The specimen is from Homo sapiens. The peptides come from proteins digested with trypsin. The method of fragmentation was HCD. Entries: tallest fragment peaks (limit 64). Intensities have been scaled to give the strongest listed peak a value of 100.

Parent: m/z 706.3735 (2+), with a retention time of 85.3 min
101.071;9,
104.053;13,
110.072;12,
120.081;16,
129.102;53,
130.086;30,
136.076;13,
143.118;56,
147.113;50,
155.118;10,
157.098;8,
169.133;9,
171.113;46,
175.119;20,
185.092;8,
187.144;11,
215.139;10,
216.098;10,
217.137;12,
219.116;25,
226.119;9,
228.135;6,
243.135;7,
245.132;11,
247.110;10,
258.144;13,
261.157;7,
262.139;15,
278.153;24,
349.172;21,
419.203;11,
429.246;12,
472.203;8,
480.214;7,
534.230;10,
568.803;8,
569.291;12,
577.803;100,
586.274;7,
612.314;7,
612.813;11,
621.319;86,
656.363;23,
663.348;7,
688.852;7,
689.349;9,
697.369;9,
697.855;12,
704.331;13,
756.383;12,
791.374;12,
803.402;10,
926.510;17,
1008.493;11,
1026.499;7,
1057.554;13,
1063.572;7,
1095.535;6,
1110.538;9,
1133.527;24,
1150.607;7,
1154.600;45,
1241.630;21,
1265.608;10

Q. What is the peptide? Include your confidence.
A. GISPMNRPPLSDK, probability 0.99

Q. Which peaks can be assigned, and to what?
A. y1 at 147.113 | y2 at 262.139 | y3 at 349.172 | y6 at 656.363 | y8 at 926.510 | y9 at 1057.554 | y10 at 1154.600 | y10^2 at 577.803 | y11 at 1241.630 | y11^2 at 621.319 | b2 at 171.113 | b3 at 258.144 | b7 at 756.383 | b10 at 1063.572 | b11 at 1150.607 | y1-18 at 129.102 | y1-17 at 130.086 | y10-18^2 at 568.803 | y10-17^2 at 569.291 | y11-18^2 at 612.314 | a2 at 143.118 | prec-18^2 at 697.369 | prec-17^2 at 697.855 | internal SP-28 at 157.098 | internal SP at 185.092 | Imm-M at 104.053

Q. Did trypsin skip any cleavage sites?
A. No missed sites.

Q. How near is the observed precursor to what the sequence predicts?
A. The computed m/z is 706.3717; the error is therefore +2.5 ppm.

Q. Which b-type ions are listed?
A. b2, b3, b7, b10 and b11.